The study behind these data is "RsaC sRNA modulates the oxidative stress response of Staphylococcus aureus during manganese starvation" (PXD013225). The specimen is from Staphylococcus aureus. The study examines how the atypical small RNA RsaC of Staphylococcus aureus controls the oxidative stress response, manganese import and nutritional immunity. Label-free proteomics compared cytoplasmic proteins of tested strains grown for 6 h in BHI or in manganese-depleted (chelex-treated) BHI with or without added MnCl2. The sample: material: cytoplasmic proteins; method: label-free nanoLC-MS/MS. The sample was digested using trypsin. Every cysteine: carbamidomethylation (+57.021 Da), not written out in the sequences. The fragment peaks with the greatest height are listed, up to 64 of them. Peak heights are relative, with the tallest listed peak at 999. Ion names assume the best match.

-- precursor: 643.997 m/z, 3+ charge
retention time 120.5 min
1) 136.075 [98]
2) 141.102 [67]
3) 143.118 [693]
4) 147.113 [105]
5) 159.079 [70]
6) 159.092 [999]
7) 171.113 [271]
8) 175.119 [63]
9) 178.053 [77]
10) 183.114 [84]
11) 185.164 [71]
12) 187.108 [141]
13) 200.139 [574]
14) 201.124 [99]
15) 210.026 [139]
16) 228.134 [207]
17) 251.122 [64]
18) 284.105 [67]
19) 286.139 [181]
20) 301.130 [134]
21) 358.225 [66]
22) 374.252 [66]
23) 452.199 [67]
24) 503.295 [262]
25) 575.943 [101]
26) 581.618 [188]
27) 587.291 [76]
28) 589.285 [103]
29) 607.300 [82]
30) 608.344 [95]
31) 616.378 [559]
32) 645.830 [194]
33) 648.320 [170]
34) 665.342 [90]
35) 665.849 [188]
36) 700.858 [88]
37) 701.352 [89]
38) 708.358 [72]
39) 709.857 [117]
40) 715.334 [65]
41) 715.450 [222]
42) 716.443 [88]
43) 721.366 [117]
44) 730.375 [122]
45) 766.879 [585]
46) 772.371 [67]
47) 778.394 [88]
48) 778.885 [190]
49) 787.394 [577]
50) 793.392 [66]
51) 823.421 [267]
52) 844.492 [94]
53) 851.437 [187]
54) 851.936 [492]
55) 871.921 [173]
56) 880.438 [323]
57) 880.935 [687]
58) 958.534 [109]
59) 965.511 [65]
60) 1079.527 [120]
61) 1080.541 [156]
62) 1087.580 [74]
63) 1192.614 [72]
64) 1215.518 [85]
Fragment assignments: 147.11 y1 +K; 374.25 y3 +RA; 503.30 y4 +E; 616.38 y5 +I; 715.45 y6 +V; 358.23 y6(2+); 844.49 y7 +E; 958.53 y8 +N; 1087.58 y9 +E; 608.34 y10(2+) +K; 665.85 y11(2+) +D; 730.38 y12(2+) +E; 787.39 y13(2+) +N; 880.44 y14(2+) +W; 587.29 y14(3+); 171.11 b2 +GL; 1215.52 b10; 200.14 y2-18; 201.12 y2-17; 721.37 y12-18(2+); 778.39 y13-18(2+); 778.89 y13-17(2+); 871.92 y14-17(2+); 143.12 a2; 301.13 int(WN); 159.09 W immonium
Best candidate: GLWNEDKENEVIERAK
Confidence: 99%
Modified residues: none
Chemical formula: C83H132N24O29
Calculated monoisotopic mass: 1928.9592 Da
Share of listed intensity explained: 53%
Bond coverage: 13 of 15
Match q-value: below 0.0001
Protein match: Pyruvate dehydrogenase E1 component subunit alpha (pdhA, P60089)
Taxon: Staphylococcus aureus
Residues whose order the peaks leave open: G1-L2, R14-A15